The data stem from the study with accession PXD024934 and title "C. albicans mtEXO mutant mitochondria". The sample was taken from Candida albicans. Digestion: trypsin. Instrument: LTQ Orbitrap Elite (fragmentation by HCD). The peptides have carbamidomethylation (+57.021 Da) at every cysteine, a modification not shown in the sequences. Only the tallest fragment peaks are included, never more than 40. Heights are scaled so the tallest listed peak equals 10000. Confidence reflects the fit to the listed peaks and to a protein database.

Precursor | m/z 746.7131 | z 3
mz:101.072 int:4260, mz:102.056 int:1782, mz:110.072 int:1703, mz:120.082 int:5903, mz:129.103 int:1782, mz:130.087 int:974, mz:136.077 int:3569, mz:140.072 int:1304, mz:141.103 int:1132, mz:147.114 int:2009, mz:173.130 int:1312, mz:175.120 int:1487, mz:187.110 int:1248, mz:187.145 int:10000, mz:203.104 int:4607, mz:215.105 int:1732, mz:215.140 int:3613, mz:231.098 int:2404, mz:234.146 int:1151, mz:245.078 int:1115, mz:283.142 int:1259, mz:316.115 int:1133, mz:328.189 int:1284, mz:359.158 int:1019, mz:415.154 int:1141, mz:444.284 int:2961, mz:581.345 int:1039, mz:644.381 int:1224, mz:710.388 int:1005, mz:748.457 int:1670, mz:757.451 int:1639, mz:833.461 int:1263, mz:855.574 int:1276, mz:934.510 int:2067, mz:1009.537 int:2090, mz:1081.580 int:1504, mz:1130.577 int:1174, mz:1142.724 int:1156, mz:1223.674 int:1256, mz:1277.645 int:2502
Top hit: TEQAEDVLETIDAIEHPISK [highly likely, 90%]
PTMs: none | Molecular formula: C96H156N24O37 | Theoretical neutral mass: 2237.1063 Da | Mass error: +5.0 ppm | Share of listed intensity explained: 39% | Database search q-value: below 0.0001 | Neutral mass: 2237.117 Da | Order not fixed by the main ion series: T1-E2, A4-E9, T10-I11, D12-I14, P17-I18
Annotation:
mz:101.072 int:4260 = imm Q, mz:102.056 int:1782 = imm E, mz:110.072 int:1703 = imm H, mz:120.082 int:5903 = unknown, mz:129.103 int:1782 = y(1)-H2O, mz:130.087 int:974 = y(1)-NH3, mz:136.077 int:3569 = unknown, mz:140.072 int:1304 = unknown, mz:141.103 int:1132 = unknown, mz:147.114 int:2009 = y(1), mz:173.130 int:1312 = unknown, mz:175.120 int:1487 = unknown, mz:187.110 int:1248 = unknown, mz:187.145 int:10000 = unknown, mz:203.104 int:4607 = a(2), mz:215.105 int:1732 = unknown, mz:215.140 int:3613 = unknown, mz:231.098 int:2404 = b(2), mz:234.146 int:1151 = y(2), mz:245.078 int:1115 = unknown, mz:283.142 int:1259 = unknown, mz:316.115 int:1133 = AED internal, mz:328.189 int:1284 = DVL internal, mz:359.158 int:1019 = b(3), mz:415.154 int:1141 = unknown, mz:444.284 int:2961 = y(4), mz:581.345 int:1039 = y(5), mz:644.381 int:1224 = unknown, mz:710.388 int:1005 = y(6), mz:748.457 int:1670 = unknown, mz:757.451 int:1639 = unknown, mz:833.461 int:1263 = unknown, mz:855.574 int:1276 = unknown, mz:934.510 int:2067 = unknown, mz:1009.537 int:2090 = y(9), mz:1081.580 int:1504 = unknown, mz:1130.577 int:1174 = unknown, mz:1142.724 int:1156 = unknown, mz:1223.674 int:1256 = y(11), mz:1277.645 int:2502 = unknown